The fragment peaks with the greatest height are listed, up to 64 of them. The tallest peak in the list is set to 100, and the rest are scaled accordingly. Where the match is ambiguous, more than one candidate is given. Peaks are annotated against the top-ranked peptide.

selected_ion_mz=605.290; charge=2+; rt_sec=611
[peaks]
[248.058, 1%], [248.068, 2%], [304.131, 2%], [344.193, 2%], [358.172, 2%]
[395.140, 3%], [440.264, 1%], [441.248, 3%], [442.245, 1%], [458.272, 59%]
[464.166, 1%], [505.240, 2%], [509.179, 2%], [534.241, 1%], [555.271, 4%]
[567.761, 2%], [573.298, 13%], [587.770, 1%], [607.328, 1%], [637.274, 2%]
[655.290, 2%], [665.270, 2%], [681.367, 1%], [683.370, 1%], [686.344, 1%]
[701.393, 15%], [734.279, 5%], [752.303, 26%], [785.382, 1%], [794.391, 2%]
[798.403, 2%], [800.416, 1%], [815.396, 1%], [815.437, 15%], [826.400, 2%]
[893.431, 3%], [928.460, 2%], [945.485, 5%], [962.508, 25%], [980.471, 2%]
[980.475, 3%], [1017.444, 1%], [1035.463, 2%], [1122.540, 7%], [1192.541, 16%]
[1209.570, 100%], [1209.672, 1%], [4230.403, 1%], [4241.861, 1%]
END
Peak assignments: 458.272 is y4 | 573.298 is y5 | 701.393 is y6 | 815.437 is y7 | 962.508 is y8 | 1122.540 is y9 | 248.068 is b2 | 395.140 is b3 | 509.179 is b4 | 637.274 is b5 | 752.303 is b6 | 1035.463 is b9 | 344.193 is y3-NH3 | 440.264 is y4-H2O | 441.248 is y4-NH3 | 683.370 is y6-H2O | 798.403 is y7-NH3 | 945.485 is y8-NH3 | 734.279 is b6-H2O | 1017.444 is b9-H2O | 1209.570 is precursor | 358.172 is internal-NKD | 505.240 is internal-FNKD
Proposed sequence: SC[+57.0215]FNKDPSVR
Reliability: confident
Modifications: carbamidomethylation on C2
Formula: C50H80N16O17S
Intensity explained: 83%
Backbone bonds with an ion: 7 of 9
Neutral mass: 1208.565 Da

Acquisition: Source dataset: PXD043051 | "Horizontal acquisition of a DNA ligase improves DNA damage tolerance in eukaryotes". The biological material was derived from Adineta vaga. Conditions of this sample: material: whole animal soluble protein extract. Digestion enzyme: trypsin. Source instrument: timsTOF Pro.